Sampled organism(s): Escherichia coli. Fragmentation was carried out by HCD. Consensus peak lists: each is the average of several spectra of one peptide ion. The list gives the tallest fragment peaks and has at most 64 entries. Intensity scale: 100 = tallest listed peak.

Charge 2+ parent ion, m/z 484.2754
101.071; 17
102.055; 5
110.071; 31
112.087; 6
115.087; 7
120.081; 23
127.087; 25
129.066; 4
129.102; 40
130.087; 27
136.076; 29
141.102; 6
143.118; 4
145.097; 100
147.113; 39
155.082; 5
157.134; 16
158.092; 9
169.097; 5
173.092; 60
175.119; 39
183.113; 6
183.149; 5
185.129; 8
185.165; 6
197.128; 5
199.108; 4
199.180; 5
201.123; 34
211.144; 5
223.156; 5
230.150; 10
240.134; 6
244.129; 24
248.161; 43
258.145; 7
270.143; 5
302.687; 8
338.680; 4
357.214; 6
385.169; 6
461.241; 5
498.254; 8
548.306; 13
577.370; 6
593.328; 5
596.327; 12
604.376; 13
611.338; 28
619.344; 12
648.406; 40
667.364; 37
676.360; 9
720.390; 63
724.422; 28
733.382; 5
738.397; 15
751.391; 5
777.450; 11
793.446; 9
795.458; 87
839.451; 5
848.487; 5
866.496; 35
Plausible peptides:
1. TAAILLDTK with a sodium ion in place of a proton (+21.982 Da); the site is not settled | confident
Annotation: y1 = 147.113; y2 = 248.161; y3 = 385.169; y4 = 498.254; y5 = 611.338; y6 = 724.422; y7 = 795.458; y8 = 866.496; b2 = 173.092; b3 = 244.129; b4 = 357.214; b7 = 720.390; y1-H2O = 129.102; y1-NH3 = 130.087; y2-H2O = 230.150; y5-H2O = 593.328; y7-H2O = 777.450; y8-H2O = 848.487; b2-H2O = 155.082; a2 = 145.097; internal AI-CO = 157.134; internal AI = 185.129